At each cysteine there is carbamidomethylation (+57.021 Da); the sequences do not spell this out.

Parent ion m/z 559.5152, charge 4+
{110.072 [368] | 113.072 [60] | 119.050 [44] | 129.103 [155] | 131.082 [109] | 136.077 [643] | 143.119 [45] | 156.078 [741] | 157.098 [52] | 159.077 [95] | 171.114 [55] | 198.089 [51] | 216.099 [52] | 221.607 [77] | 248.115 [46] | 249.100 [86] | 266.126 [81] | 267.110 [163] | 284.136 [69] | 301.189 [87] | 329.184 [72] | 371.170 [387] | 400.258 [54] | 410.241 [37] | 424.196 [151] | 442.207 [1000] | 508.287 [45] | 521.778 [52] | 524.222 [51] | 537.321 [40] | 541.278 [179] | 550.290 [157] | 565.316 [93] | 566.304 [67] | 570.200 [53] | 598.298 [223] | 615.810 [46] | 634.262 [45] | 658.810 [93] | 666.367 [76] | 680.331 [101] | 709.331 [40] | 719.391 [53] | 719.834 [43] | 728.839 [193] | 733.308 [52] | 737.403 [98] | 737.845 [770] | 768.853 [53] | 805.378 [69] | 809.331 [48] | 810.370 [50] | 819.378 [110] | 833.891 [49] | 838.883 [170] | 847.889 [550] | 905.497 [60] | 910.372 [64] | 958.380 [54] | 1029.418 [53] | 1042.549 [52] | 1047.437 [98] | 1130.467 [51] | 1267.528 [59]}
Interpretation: GTGLVHTAPAHGMEDYGVASQH
P(correct): 0.99
Other possibilities: none found
Modifications: none; Calculated mass: 2234.0175 Da; Precursor mass error: +6.4 ppm; Share of listed intensity explained: 85%; Bonds covered: 18 of 21; Source protein: Isoleucine--tRNA ligase, mitochondrial (IARS2, Q9NSE4); Residues: 387-408; Organism: Homo sapiens
Peak labels:
110.072 immonium H
129.103 internal GV-CO
131.082 a2
136.077 immonium Y
143.119 internal GL-CO
156.078 y1
157.098 internal GV
159.077 b2
171.114 internal GL
198.089 b3-H2O
216.099 b3
221.607 y4++
266.126 y2-H2O
267.110 y2-NH3
284.136 y2
301.189 a4
329.184 b4
371.170 y3
410.241 b5-H2O
424.196 y4-H2O
442.207 y4
521.778 b11++
537.321 a6
541.278 y5
550.290 b12++
565.316 b6
598.298 y6
615.810 b13++
666.367 b7
680.331 b14++
719.391 b8-H2O
728.839 b15-H2O++
737.403 b8
737.845 b15++
810.370 b16-H2O++
819.378 b16++
838.883 b17-H2O++
847.889 b17++
905.497 b10
1042.549 b11

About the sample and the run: The origin of the sample is Homo sapiens. Fragment ions were generated by HCD.